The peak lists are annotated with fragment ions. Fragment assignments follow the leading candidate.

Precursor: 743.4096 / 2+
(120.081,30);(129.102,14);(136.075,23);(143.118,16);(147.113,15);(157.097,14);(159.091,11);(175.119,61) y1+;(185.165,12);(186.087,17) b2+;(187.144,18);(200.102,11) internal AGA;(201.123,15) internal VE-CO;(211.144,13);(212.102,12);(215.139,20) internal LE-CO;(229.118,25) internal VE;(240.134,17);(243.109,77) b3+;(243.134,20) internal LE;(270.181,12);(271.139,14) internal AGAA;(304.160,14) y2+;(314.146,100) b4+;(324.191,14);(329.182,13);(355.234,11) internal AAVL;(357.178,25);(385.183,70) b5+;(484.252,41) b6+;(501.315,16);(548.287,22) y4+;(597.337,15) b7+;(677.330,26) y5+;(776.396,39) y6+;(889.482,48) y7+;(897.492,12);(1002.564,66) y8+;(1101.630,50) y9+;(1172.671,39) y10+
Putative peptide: [+43.0058]-AAGAAVLLVEMLER
Match confidence: 99%
Modifications: carbamylation on the N-terminus
Formula: C64H112N18O20S
Share of listed intensity explained: 74%
Organism: Homo sapiens

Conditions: The sample originates from Homo sapiens. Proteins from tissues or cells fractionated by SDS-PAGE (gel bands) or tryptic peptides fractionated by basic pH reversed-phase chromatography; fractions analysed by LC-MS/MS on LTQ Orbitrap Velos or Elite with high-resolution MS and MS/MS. The proteins had been digested by trypsin. Frag. method: HCD.